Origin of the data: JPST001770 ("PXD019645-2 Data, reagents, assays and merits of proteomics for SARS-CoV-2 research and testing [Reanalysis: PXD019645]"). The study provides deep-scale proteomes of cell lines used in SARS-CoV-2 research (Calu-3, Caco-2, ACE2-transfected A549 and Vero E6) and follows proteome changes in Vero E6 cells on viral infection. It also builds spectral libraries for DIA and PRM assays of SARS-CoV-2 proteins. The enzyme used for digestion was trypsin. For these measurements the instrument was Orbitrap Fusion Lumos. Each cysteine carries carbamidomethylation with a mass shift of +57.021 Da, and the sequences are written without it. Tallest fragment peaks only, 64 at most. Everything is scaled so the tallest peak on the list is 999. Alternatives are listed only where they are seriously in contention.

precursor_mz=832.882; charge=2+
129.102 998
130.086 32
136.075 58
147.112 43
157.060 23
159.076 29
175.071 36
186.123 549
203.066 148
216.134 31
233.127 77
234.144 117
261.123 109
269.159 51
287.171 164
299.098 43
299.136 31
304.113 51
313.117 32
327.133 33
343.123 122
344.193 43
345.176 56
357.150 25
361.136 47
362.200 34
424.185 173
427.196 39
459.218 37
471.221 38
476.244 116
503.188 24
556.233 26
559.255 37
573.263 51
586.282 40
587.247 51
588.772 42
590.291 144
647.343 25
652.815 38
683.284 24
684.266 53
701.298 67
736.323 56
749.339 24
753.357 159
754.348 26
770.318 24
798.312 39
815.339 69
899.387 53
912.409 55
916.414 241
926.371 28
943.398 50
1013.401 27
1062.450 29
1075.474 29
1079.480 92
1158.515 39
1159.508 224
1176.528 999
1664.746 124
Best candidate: SDTGKPYYYNNQSK, secure, 99%
Elemental formula: C73H105N19O26
Theoretical neutral mass: 1663.7478 Da
Bonds covered: 12 of 13
Neutral mass: 1663.749 Da
Peak assignments: y1-H2O+ at 129.102 | y1-NH3+ at 130.086 | Imm-Y at 136.075 | y1+ at 147.112 | int TG at 159.076 | a2+ at 175.071 | int GK at 186.123 | b2+ at 203.066 | y2-H2O+ at 216.134 | int PY-CO at 233.127 | y2+ at 234.144 | int PY at 261.123 | int TGK-H2O at 269.159 | int TGK at 287.171 | int YY-CO at 299.136 | b3+ at 304.113 | int YY at 327.133 | b4-H2O+ at 343.123 | y3-H2O+ at 344.193 | y3-NH3+ at 345.176 | int NNQ at 357.150 | b4+ at 361.136 | y3+ at 362.200 | int PYY at 424.185 | y4-NH3+ at 459.218 | b5-H2O+ at 471.221 | y4+ at 476.244 | y5-NH3+ at 573.263 | b6+ at 586.282 | int PYYY at 587.247 | y9++ at 588.772 | y5+ at 590.291 | y10++ at 652.815 | y6-NH3+ at 736.323 | b7+ at 749.339 | y6+ at 753.357 | int PYYYNN at 815.339 | y7-NH3+ at 899.387 | b8+ at 912.409 | y7+ at 916.414 | y8-NH3+ at 1062.450 | b9+ at 1075.474 | y8+ at 1079.480 | y9-H2O+ at 1158.515 | y9-NH3+ at 1159.508 | y9+ at 1176.528 | precursor+ at 1664.746